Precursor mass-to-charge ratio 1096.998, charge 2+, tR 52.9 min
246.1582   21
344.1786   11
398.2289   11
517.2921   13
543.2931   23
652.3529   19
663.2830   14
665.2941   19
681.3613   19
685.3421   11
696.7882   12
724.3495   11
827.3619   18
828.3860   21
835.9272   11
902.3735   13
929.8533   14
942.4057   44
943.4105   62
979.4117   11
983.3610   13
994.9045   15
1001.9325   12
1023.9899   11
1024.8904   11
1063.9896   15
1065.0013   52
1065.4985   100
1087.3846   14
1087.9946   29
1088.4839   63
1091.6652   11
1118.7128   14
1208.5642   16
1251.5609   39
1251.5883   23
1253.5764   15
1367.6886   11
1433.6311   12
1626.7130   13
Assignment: GPQLFHM(+15.99)DPSGTFVQC(+71.04)DAR
How sure: 60%
Other candidates: something else (40%)
Peak assignments:
246.1582   21 "y2"
344.1786   11 "unknown"
398.2289   11 "unknown"
517.2921   13 "unknown"
543.2931   23 "b5"
652.3529   19 "unknown"
663.2830   14 "y5"
665.2941   19 "unknown"
681.3613   19 "unknown"
685.3421   11 "unknown"
696.7882   12 "unknown"
724.3495   11 "unknown"
827.3619   18 "unknown"
828.3860   21 "unknown"
835.9272   11 "unknown"
902.3735   13 "unknown"
929.8533   14 "unknown"
942.4057   44 "b8"
943.4105   62 "unknown"
979.4117   11 "unknown"
983.3610   13 "unknown"
994.9045   15 "unknown"
1001.9325   12 "unknown"
1023.9899   11 "unknown"
1024.8904   11 "unknown"
1063.9896   15 "unknown"
1065.0013   52 "p-CH4SO++"
1065.4985   100 "p-CH4SO++ isotope"
1087.3846   14 "unknown"
1087.9946   29 "p-H2O++"
1088.4839   63 "p-NH3++"
1091.6652   11 "unknown"
1118.7128   14 "unknown"
1208.5642   16 "unknown"
1251.5609   39 "unknown"
1251.5883   23 "y11"
1253.5764   15 "unknown"
1367.6886   11 "unknown"
1433.6311   12 "unknown"
1626.7130   13 "unknown"

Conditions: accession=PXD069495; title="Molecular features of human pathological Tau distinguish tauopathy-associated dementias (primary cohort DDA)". Biological source: Homo sapiens. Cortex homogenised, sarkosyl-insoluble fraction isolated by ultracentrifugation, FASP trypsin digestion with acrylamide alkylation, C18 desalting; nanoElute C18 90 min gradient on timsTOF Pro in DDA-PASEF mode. Digestion: trypsin. The instrument used was timsTOF Pro.